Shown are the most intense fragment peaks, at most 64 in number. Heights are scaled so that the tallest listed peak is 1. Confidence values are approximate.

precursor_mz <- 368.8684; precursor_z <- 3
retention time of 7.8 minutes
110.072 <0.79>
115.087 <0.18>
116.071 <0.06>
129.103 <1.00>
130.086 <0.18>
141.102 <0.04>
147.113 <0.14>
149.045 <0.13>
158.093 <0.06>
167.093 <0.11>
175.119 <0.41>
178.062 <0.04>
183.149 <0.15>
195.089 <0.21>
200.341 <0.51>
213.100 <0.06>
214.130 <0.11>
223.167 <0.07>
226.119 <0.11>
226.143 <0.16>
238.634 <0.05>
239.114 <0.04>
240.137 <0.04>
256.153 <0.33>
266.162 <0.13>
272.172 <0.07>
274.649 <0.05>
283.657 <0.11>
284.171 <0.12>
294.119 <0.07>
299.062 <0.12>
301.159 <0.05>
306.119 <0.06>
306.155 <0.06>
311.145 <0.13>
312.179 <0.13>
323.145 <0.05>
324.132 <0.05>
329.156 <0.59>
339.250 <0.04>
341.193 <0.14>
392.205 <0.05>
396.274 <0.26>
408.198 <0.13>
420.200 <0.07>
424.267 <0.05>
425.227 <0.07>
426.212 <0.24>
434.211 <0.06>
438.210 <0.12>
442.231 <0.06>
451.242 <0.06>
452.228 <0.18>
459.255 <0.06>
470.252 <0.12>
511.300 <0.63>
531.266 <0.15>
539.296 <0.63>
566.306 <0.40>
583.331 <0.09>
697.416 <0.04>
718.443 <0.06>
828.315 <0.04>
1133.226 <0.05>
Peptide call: DGRPIPQGHK [99%]
PTMs: none | Calculated monoisotopic mass: 1103.5836 Da | Intensity explained: 55% | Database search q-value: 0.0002 | From protein: Titin (LOC551259, A0A7M7ML53) | Organism: Apis mellifera
Peak labels:
y1: 147.113
y2: 284.171
y3: 341.193
y5: 566.306
y5++: 283.657
b3: 329.156
b4: 426.212
b5: 539.296
y1-H2O: 129.103
y1-NH3: 130.086
y2-H2O: 266.162
y4-H2O: 451.242
y4-NH3: 452.228
b3-H2O: 311.145
b4-H2O: 408.198
a3: 301.159
a5: 511.300
int QGH: 323.145
int PQGH: 420.200
int GRPI: 424.267
immonium H: 110.072

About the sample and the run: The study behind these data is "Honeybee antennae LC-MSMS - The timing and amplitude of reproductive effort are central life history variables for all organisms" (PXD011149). Taxon: Apis mellifera. Digestion enzyme: trypsin. Measured on Q Exactive.